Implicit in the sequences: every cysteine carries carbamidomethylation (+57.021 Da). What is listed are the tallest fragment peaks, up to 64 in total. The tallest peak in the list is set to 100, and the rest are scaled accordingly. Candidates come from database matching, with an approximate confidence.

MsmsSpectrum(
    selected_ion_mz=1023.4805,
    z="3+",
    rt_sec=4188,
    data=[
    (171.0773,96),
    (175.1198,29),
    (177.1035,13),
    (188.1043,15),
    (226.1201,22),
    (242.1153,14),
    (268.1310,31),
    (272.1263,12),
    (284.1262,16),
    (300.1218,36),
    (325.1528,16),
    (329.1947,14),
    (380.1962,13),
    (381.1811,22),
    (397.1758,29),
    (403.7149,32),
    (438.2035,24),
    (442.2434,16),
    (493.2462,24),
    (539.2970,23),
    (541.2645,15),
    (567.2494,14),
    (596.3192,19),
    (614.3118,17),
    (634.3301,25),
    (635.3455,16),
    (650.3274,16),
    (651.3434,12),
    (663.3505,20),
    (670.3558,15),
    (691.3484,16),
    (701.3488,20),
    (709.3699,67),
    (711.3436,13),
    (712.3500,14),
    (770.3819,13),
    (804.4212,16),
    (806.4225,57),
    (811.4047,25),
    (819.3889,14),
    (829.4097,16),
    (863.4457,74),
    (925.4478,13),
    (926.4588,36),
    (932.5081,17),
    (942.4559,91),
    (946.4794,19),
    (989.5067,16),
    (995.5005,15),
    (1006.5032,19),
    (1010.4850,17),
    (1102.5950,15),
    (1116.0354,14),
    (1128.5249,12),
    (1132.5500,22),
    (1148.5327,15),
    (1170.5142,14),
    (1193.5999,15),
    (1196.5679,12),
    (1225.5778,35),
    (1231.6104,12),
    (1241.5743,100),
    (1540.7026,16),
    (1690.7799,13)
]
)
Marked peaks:
175.1198: y1
329.1947: y3
614.3118: y6
701.3488: y7
829.4097: y9
942.4559: y10
1128.5249: y12
1225.5778: y13
663.3505: b8
811.4047: y9-18
Shortlist: {"GLP[Oxidation]GPPGAP[Oxidation]GPQGFQGPP[Oxidation]GEPGEP[Oxidation]GASGPMGPR": 0.15, "GLP[Oxidation]GPPGAP[Oxidation]GPQGFQGPPGEP[Oxidation]GEP[Oxidation]GASGPMGPR": 0.15}
Too few site-determining ions to place the modification firmly.
Measured neutral mass: 3067.420 Da

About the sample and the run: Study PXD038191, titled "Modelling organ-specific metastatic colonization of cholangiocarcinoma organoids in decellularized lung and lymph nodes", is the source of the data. Sample species: Homo sapiens. Sample conditions: material: decellularized lung tissue. The peptides result from digestion with trypsin. Note that the data were acquired on Orbitrap Fusion Lumos with HCD fragmentation.